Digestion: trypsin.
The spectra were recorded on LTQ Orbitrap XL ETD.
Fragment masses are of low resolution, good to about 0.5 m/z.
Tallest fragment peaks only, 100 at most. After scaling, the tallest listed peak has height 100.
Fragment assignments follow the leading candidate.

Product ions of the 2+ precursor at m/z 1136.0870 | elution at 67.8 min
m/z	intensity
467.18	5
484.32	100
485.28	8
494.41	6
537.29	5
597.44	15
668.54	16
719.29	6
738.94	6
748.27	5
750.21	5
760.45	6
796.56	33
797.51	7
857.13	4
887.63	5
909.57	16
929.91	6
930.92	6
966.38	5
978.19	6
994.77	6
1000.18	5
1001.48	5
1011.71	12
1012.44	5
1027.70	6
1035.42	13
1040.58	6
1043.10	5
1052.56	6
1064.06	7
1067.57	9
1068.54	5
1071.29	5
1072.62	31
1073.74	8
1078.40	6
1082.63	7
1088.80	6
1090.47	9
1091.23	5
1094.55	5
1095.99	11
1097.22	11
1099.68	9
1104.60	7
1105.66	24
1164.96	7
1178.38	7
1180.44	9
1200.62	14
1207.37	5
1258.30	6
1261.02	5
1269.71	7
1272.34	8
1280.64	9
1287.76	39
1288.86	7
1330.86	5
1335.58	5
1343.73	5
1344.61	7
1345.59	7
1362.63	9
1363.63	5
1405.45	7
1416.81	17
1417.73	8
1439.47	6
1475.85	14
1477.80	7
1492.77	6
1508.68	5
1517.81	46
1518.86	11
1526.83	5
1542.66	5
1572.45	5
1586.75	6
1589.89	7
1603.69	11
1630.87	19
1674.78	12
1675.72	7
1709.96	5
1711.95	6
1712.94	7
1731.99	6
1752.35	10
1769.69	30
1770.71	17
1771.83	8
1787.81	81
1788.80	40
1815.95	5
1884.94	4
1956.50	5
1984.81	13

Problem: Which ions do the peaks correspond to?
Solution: 484.32 y4, 597.44 y5 +I, 668.54 y6 +A, 796.56 y7 +Q, 909.57 y8 +L, 1072.62 y9 +Y, 1200.62 y10 +Q, 1287.76 y11 +S, 1416.81 y12 +E, 1517.81 y13 +T, 1630.87 y14 +I, 1731.99 y15 +T, 1362.63 b11, 1475.85 b12 +L, 1603.69 b13 +Q, 1674.78 b14 +A, 1787.81 b15 +I, 1884.94 b16 +P, 1269.71 y11-18, 966.38 b8-18, 1344.61 b11-18, 1586.75 b13-17, 485.28 y4 13C, 797.51 y7 13C, 1073.74 y9 13C, 1288.86 y11 13C, 1363.63 b11 13C, 1417.73 y12 13C, 1518.86 y13 13C, 1675.72 b14 13C, 1788.80 b15 13C

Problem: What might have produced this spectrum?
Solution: FYNDTITESQYLQAIPVLR (0.99)

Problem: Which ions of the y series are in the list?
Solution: y4, y5, y6, y7, y8, y9, y10, y11, y12, y13, y14 and y15.

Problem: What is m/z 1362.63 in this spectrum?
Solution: Identity of m/z 1362.63: b11 - the first 11 residues (FYNDTITESQY), charge 1+.